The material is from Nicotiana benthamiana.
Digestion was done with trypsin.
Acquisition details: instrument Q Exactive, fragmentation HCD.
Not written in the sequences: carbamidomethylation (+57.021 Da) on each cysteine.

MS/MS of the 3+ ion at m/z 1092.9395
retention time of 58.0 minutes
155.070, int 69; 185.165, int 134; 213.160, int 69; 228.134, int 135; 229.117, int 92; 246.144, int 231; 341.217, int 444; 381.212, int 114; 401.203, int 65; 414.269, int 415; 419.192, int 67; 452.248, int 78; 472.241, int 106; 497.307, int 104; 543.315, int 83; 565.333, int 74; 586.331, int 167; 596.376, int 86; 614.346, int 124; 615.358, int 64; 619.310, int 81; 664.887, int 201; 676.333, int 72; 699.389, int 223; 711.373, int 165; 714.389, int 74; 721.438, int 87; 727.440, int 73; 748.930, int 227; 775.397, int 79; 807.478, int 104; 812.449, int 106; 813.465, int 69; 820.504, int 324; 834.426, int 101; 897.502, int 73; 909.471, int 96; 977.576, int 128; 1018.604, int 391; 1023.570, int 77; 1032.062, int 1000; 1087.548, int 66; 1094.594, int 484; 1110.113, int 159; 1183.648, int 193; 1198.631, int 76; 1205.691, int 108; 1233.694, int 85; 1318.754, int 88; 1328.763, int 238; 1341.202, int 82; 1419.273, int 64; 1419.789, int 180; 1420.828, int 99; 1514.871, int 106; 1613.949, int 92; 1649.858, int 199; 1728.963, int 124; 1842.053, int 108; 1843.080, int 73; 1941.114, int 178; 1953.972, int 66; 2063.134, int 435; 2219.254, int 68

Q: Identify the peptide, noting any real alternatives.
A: LVQVGVTDVFGVPGDFNLTLLDHLIAEPGLK
Confidence in the match: firm
Close rivals: none

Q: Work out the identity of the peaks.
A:
| m/z | ion |
|---|---|
| 1032.062 | y19++ |
| 341.217 | b3 |
| 2063.134 | y19 |
| 414.269 | y4 |
| 1183.648 | y22++ |
| 1110.113 | y21++ |
| 228.134 | int(VQ) |
| 185.165 | a2 |
| 977.576 | y9 |
| 614.346 | y6 |
| 1205.691 | y11 |
| 1514.871 | y14-H2O |
| 812.449 | b8 |
| 497.307 | b5 |
| 229.117 | int(LD) |
| 1318.754 | y12 |
| 596.376 | b6 |
| 543.315 | y5 |
| 1341.202 | y25++ |
| 727.440 | y7 |
| 897.502 | y16++ |
| 213.160 | b2 |
| 419.192 | int(DVFG) |
| 1419.273 | y27++ |

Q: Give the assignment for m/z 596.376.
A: The signal at m/z 596.376 is annotated b6: the first 6 residues (LVQVGV), charge 1+.

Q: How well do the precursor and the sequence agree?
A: Theory gives m/z 1092.9341; the error is then +4.9 ppm.

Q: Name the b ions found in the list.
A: b2, b3, b5, b6 and b8.